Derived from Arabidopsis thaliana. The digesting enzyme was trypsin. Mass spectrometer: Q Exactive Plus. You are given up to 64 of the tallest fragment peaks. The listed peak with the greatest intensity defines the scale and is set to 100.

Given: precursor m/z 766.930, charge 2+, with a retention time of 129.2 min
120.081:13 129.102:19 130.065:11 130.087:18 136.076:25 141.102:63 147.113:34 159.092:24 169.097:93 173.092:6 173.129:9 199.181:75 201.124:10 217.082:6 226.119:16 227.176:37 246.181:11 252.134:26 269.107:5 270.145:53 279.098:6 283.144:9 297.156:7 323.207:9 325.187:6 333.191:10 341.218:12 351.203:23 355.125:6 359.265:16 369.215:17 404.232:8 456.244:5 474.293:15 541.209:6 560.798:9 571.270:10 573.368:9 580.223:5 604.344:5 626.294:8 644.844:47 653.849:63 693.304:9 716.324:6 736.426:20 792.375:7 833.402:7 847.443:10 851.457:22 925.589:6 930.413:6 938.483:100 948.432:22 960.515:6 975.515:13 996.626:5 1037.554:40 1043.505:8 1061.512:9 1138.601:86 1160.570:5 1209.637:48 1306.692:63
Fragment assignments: {"129.102": "y1-H2O+", "130.087": "y1-NH3+", "136.076": "immonium Y", "141.102": "internal PA-CO", "147.113": "y1+", "169.097": "internal PA", "173.092": "internal AT", "173.129": "internal TV-CO", "199.181": "a2+", "201.124": "internal TV", "227.176": "b2+", "246.181": "y2+", "252.134": "internal PAT-H2O", "270.145": "internal PAT", "279.098": "internal DY", "359.265": "y3+", "369.215": "internal PATV", "456.244": "internal PATVS", "474.293": "y4+", "560.798": "y10-H2O++", "571.270": "internal PATVSD", "644.844": "y12-H2O++", "653.849": "y12++", "736.426": "y6+", "851.457": "y7+", "938.483": "y8+", "1037.554": "y9+", "1138.601": "y10+", "1209.637": "y11+", "1306.692": "y12+"}
ID: ILPATVSDYVDLVK
Posterior probability: 99%
Mods: none
Share of listed intensity explained: 77%
Bonds covered: 11 of 13
Observed mass: 1531.845 Da
Residues whose order the peaks leave open: Y9-V10